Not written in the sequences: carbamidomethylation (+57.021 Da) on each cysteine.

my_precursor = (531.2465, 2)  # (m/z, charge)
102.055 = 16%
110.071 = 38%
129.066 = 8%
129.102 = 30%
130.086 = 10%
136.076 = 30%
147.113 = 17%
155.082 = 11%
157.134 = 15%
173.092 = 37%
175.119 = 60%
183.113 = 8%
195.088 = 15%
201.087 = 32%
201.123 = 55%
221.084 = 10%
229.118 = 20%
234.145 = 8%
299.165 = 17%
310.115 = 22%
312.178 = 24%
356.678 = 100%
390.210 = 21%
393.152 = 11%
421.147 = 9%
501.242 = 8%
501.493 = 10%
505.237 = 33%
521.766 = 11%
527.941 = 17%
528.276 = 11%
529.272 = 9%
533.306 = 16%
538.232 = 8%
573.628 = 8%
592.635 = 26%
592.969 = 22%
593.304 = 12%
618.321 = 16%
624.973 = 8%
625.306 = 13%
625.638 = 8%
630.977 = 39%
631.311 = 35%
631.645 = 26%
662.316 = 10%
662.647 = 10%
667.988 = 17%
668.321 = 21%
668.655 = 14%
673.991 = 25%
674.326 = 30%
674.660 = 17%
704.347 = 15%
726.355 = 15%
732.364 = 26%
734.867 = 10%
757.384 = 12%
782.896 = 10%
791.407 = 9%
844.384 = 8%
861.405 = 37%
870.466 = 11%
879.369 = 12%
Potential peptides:
1. AEENLDTNR (0.99)
Precursor mass error: -0.1 ppm
Matched intensity: 23%
Observed mass: 1060.478 Da
Peptide ends: one end was not made by the enzyme
Residues the ladder does not order: A1-E2, T7-N8
Ions assigned: 102.06 = immonium E; 173.09 = a_2; 175.12 = y_1; 201.09 = b_2; 390.21 = y_3; 505.24 = y_4; 618.32 = y_5; 732.36 = y_6; 844.38 = y_7-NH3; 861.41 = y_7

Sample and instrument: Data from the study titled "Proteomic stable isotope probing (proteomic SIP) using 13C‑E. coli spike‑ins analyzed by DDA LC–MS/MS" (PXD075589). Sample conditions: organism: mouse gut microbiome with Escherichia coli spike-in; material: feces peptides spiked with E. coli peptides; treatment: 13C-labeled E. coli peptide spike-in; dose: 2 atom% 13C. The proteins were cleaved with trypsin. These are HCD spectra acquired on Orbitrap Fusion.